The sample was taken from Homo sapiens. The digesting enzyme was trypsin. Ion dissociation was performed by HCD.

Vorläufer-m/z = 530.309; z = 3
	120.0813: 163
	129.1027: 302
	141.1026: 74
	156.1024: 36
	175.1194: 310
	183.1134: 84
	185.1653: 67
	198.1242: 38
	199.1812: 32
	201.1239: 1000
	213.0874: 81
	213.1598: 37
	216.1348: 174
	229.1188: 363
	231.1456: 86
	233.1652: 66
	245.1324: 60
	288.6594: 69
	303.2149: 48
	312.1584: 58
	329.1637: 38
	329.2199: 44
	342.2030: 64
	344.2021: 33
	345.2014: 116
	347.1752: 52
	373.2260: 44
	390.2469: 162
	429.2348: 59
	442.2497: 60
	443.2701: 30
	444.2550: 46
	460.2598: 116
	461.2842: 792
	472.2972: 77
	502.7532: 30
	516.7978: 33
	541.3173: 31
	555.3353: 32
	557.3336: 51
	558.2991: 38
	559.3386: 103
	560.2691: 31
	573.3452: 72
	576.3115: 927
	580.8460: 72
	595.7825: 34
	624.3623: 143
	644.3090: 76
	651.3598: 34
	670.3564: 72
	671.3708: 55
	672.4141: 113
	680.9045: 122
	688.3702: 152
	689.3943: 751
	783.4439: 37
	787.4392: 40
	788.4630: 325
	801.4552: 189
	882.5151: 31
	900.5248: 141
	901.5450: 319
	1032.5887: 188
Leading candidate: DLLSKMLVIDASKR [99%]
Mods: none; Neutral mass: 1587.905 Da; Order taken from the database: D1-L2
Assignments:
ion	m/z
a2	201.1239
y5	576.3115
y4	461.2842
y6	689.3943
b2	229.1188
y7	788.4630
y8	901.5450
y1	175.1194
b7	801.4552
y9	1032.5887
int. SK	216.1348
y3	390.2469
b6	688.3702
y11^2	624.3623
b8	900.5248
y12^2	680.9045
int. LSKM	460.2598
y6^2	345.2014
y4^2	231.1456
int. KMLV	472.2972
y10^2	580.8460
b6-H2O	670.3564
y5^2	288.6594
int. LV-CO	185.1653
b3	342.2030
b8-NH3^2	442.2497
int. ML	245.1324
b4	429.2348
int. SKM	347.1752
b5	557.3336
y2	303.2149
y4-NH3	444.2550
int. LSK	329.2199
int. KML	373.2260
int. SK-H2O	198.1242
y5-H2O	558.2991
int. SKM-H2O	329.1637
b7-H2O	783.4439
int. LV	213.1598
int. MLV	344.2021
y9^2	516.7978
b8-H2O	882.5151
y4-H2O	443.2701